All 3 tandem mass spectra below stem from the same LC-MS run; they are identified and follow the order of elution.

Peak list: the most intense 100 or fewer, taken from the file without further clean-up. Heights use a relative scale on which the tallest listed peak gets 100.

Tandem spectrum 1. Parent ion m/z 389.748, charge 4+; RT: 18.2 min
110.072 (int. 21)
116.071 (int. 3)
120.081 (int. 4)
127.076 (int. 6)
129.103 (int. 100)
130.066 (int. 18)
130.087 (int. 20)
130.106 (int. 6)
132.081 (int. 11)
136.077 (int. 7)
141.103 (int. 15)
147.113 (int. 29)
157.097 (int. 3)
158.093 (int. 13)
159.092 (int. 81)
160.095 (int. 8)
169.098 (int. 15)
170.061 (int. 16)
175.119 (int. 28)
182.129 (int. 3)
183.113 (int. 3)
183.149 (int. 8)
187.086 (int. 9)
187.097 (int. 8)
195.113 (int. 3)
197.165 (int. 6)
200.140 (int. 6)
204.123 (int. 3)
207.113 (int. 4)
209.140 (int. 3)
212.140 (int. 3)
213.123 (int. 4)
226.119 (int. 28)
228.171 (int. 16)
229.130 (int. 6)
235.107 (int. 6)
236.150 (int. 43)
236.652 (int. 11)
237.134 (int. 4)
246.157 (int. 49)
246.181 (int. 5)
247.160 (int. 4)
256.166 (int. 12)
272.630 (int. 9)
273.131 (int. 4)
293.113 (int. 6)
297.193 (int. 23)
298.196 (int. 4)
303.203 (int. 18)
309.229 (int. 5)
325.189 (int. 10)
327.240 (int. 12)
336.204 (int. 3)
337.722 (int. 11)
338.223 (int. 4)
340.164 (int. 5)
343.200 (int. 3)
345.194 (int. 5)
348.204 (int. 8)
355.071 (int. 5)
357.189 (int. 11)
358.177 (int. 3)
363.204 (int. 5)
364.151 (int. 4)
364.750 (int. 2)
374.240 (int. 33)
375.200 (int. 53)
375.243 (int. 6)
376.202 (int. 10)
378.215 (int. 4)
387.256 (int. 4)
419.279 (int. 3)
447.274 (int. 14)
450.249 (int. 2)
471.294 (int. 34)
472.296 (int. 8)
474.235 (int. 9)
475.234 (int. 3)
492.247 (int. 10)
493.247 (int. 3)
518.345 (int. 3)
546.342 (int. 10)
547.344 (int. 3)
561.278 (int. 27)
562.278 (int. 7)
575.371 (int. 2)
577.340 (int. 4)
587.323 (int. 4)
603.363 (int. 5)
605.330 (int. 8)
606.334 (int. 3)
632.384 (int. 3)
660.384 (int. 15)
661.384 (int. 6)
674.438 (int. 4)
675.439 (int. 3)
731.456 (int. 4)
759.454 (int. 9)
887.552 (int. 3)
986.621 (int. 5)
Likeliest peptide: VKVPIHVVGGVPAGVK
ID confidence: confident, 99%
Monoisotopic mass: 1554.9610 Da
Bonds covered: 10 of 15
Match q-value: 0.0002
From protein: Large ribosomal subunit protein bL25 (rplY, A0A0K2G7Z5)
Species: Nitrospira moscoviensis
Neutral mass: 1554.963 Da
Identified fragments: 110.072 (imm. H); 129.103 (y1-H2O); 130.087 (y1-NH3); 130.106 (y1-H2O isotope); 147.113 (y1); 226.119 (int PAG); 228.171 (b2); 236.150 (y5^2); 236.652 (y5^2 isotope); 246.181 (y2); 256.166 (int VVG); 303.203 (y3); 309.229 (b3-H2O); 325.189 (int GVPA); 327.240 (b3); 336.204 (int HVV); 337.722 (b6^2); 338.223 (b6^2 isotope); 348.204 (int PIH); 374.240 (y4); 375.243 (y4 isotope); 387.256 (b7^2); 447.274 (int VPIH); 471.294 (y5); 472.296 (y5 isotope); 546.342 (int PIHVV); 547.344 (int PIHVV isotope); 603.363 (int PIHVVG); 674.438 (b6); 675.439 (b6 isotope); 986.621 (b10)
Probable second peptide in the scan: KAYELWEAR, charge 3, m/z 389.21; its peaks: 175.119 (y1); 200.140 (b2); 246.157 (y2); 363.204 (b3); 375.200 (y3); 492.247 (b4); 561.278 (y4); 605.330 (b5)

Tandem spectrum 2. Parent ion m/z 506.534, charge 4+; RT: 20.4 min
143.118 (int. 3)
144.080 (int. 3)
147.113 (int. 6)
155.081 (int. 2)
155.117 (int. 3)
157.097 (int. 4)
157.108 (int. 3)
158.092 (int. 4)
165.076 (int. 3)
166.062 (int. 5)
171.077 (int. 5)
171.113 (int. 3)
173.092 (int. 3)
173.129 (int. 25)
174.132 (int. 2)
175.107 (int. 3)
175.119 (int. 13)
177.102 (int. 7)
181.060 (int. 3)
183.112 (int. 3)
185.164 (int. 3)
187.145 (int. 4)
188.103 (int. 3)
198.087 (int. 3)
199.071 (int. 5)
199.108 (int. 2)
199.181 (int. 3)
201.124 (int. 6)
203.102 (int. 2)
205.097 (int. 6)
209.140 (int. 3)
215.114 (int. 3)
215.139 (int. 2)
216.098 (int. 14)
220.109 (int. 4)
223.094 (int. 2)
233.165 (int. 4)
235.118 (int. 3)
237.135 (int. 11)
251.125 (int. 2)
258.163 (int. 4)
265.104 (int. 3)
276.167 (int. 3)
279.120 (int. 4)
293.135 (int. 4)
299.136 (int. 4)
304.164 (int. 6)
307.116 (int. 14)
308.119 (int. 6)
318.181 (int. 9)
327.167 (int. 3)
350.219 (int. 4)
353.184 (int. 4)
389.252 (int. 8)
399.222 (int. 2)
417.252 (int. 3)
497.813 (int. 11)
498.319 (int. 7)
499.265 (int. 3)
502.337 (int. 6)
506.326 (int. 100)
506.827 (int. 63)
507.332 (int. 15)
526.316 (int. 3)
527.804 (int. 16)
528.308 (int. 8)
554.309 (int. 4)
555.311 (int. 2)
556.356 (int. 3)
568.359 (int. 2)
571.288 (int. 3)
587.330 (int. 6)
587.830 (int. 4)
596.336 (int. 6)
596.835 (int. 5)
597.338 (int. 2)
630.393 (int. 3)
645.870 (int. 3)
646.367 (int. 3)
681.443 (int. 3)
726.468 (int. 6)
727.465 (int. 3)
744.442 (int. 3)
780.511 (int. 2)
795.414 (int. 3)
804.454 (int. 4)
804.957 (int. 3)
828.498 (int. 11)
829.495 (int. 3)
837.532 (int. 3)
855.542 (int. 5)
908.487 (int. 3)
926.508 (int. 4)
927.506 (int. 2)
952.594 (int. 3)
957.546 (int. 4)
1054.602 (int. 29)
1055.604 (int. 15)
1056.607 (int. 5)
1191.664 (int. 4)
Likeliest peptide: TNTVGFIVHPEANRVQIK
ID confidence: confident, 99%
Monoisotopic mass: 2022.1011 Da
Bonds covered: 8 of 17
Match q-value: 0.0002
From protein: Large ribosomal subunit protein uL23 (rplW, A0A0K2G9I7)
Species: Nitrospira moscoviensis
Neutral mass: 2022.107 Da
Identified fragments: 147.113 (y1); 188.103 (a2); 198.087 (b2-H2O); 199.071 (b2-NH3); 216.098 (b2); 299.136 (b3-H2O); 304.164 (int VGF); 318.181 (int GFI); 350.219 (int IVH); 417.252 (int VGFI); 527.804 (y9^2); 528.308 (y9^2 isotope); 587.330 (y10-H2O^2); 587.830 (y10-H2O^2 isotope); 596.336 (y10^2); 596.835 (y10^2 isotope); 597.338 (y10^2 2nd isotope); 645.870 (y11^2); 646.367 (y11^2 isotope); 804.454 (y14^2); 804.957 (y14^2 isotope); 828.498 (y7); 829.495 (y7 isotope); 957.546 (y8); 1054.602 (y9); 1055.604 (y9 isotope); 1056.607 (y9 2nd isotope); 1191.664 (y10)

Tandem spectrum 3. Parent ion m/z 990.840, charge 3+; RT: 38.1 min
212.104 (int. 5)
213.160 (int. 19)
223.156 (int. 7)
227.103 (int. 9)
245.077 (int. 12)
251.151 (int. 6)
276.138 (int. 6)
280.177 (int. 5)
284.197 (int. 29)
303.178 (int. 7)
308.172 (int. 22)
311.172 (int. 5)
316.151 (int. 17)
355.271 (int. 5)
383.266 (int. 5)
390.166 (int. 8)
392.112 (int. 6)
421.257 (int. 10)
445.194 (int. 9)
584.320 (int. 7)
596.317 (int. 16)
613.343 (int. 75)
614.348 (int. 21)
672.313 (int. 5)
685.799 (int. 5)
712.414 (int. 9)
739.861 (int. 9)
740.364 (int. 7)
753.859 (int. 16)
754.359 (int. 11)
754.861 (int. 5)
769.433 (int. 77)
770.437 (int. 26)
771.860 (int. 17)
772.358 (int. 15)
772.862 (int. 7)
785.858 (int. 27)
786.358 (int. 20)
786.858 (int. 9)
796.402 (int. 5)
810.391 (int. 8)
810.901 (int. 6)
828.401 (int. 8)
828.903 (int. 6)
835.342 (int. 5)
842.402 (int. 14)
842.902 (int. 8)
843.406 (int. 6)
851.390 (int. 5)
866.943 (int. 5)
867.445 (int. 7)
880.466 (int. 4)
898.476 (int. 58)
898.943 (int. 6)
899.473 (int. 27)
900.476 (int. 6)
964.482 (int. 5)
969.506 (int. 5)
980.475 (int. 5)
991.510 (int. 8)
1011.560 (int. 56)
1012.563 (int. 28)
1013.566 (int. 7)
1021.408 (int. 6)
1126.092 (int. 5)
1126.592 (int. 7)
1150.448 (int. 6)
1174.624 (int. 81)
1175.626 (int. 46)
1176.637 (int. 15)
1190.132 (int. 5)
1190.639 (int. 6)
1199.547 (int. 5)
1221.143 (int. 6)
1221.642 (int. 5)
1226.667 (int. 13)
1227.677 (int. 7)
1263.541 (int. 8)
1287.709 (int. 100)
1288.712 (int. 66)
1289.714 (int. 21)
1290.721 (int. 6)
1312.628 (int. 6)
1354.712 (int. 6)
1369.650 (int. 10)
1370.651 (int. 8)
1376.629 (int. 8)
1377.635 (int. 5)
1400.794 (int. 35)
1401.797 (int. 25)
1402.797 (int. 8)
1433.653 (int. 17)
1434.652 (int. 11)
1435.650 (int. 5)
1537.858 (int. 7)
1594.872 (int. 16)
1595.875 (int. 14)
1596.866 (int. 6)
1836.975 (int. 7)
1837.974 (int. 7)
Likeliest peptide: SIDEM(ox)KDADELIGHILYLEGVPNVQR
ID confidence: confident, 99%
Monoisotopic mass: 2969.4804 Da
Bonds covered: 17 of 25
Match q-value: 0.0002
From protein: Bacterioferritin (bfrB, A0A0K2G8K8)
Species: Nitrospira moscoviensis
Neutral mass: 2969.498 Da
Identified fragments: 212.104 (int PN); 223.156 (int HI-CO); 245.077 (int DE); 251.151 (int HI); 276.138 (int M(ox)K); 284.197 (int LIG); 303.178 (y2); 308.172 (int IGH); 311.172 (int VPN); 316.151 (b3); 392.112 (int DEM(ox)); 421.257 (int LIGH); 445.194 (b4); 596.317 (y5-NH3); 613.343 (y5); 614.348 (y5 isotope); 712.414 (y6); 769.433 (y7); 770.437 (y7 isotope); 785.858 (b14^2); 786.358 (b14^2 isotope); 786.858 (b14^2 2nd isotope); 842.402 (b15^2); 842.902 (b15^2 isotope); 843.406 (b15^2 2nd isotope); 880.466 (y8-H2O); 898.476 (y8); 898.943 (b16^2); 899.473 (y8 isotope); 900.476 (y8 2nd isotope); 969.506 (parent-CH4SO^3); 980.475 (b17^2); 1011.560 (y9); 1012.563 (y9 isotope); 1013.566 (y9 2nd isotope); 1021.408 (b9); 1126.092 (y20^2); 1126.592 (y20^2 isotope); 1174.624 (y10); 1175.626 (y10 isotope); 1176.637 (y10 2nd isotope); 1190.132 (y21^2); 1190.639 (y21^2 isotope); 1199.547 (b11-CH4SO); 1263.541 (b11); 1287.709 (y11); 1288.712 (y11 isotope); 1289.714 (y11 2nd isotope); 1290.721 (y11 3rd isotope); 1312.628 (b12-CH4SO); 1369.650 (b13-CH4SO); 1370.651 (b13-CH4SO isotope); 1376.629 (b12); 1377.635 (b12 isotope); 1400.794 (y12); 1401.797 (y12 isotope); 1402.797 (y12 2nd isotope); 1433.653 (b13); 1434.652 (b13 isotope); 1435.650 (b13 2nd isotope); 1537.858 (y13); 1594.872 (y14); 1595.875 (y14 isotope); 1596.866 (y14 2nd isotope)

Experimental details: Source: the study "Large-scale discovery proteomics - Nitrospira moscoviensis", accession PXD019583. Derived from Nitrospira moscoviensis. The sample: strain: M-1; genome: NZ_CP011801.1; material: cells; medium: NOB mineral salts medium with nitrite; setting: membrane bioreactor, steady state; extract: membrane protein fraction (DDM solubilised). Proteins were proteolysed with trypsin. Source instrument: Q Exactive.